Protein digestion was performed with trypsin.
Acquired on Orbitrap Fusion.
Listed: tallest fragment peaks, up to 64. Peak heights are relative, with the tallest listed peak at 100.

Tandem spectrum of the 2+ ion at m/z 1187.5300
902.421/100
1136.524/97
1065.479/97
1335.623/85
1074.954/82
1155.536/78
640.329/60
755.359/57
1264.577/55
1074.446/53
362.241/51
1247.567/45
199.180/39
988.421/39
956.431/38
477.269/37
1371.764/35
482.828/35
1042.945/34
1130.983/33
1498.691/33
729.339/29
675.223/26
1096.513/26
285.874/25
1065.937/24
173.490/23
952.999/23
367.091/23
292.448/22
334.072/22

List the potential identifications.
- IIGDNTDM(+15.99)YAQAYFDYDSKK	secure

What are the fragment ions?
362.241  y3
477.269  y4
640.329  y5
755.359  y6
902.421  y7
1065.479  y8
1136.524  y9
1264.577  y10
1335.623  y11
1498.691  y12
988.421  y16^2+
1074.446  y18^2+
1130.983  y19^2+
729.339  b7
1247.567  y10-NH3
1065.937  y18-NH3^2+
199.180  a2
1155.536  precursor-CH4SO^2+
1074.954  y18^2+ M+1